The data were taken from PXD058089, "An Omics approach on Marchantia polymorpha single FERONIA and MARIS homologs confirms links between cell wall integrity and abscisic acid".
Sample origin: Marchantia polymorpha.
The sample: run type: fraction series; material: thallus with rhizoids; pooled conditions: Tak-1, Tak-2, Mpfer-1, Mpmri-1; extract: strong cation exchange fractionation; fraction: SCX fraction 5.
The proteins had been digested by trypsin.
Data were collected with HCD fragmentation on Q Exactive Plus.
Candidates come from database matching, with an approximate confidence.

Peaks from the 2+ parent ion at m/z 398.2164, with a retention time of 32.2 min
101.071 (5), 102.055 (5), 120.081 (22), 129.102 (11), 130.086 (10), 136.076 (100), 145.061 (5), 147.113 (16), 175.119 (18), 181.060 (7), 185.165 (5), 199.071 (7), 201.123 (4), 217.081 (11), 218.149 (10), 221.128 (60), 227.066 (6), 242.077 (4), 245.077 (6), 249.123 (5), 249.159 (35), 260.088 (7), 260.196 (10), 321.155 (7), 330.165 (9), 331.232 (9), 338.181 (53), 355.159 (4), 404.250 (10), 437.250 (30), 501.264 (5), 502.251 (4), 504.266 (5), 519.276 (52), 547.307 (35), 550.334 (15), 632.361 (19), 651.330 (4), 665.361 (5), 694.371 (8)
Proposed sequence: TFSELAK, probability 95%
Modifications: none
Formula: C36H58N8O12
Precursor mass error: +1.0 ppm
Matched intensity: 32%
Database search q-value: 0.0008
Measured neutral mass: 794.418 Da
Order not shown by the fragments: S3-E4
Fragment annotation:
m/z 102.055: imm E
m/z 120.081: imm F
m/z 129.102: y1-H2O
m/z 130.086: y1-NH3
m/z 147.113: y1
m/z 201.123: y2-NH3
m/z 218.149: y2
m/z 221.128: a2
m/z 249.123: b2
m/z 330.165: SEL internal
m/z 331.232: y3
m/z 547.307: y5
m/z 694.371: y6